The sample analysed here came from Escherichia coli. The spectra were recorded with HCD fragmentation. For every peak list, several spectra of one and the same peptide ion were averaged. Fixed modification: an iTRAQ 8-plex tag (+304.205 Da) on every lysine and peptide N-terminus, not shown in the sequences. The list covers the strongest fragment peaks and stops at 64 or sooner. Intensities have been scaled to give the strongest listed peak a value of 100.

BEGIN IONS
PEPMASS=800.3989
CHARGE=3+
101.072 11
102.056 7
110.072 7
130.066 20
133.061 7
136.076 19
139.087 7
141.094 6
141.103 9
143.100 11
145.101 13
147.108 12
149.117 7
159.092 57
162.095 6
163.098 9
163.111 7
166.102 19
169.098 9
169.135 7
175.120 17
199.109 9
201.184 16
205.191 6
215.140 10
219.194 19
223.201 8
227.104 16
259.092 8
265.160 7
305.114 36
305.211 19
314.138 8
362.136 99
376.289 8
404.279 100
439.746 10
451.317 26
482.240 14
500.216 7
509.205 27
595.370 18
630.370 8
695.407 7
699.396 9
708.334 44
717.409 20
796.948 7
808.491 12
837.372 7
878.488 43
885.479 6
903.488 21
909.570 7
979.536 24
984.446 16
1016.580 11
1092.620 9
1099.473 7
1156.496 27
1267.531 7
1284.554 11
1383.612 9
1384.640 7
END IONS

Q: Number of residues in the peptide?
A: Number of residues: 18.

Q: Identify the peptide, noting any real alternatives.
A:
1) VPESWIVQGDFEPESGYR - secure

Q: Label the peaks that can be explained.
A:
404.28 b1+
159.09 Imm-W
708.33 y6+
1156.50 y10+
903.49 b5+
717.41 b4+
136.08 Imm-Y
305.21 whole tag
175.12 y1+
984.45 y8+
482.24 y4+
101.07 Imm-Q
1284.55 y11+
1016.58 b6+
699.40 b4-H2O+
1383.61 y12+
314.14 int PES
376.29 a1+
630.37 b3+
500.22 int PESW
102.06 Imm-E
837.37 y7+
1099.47 y9+
1267.53 y11-NH3+
885.48 b5-H2O+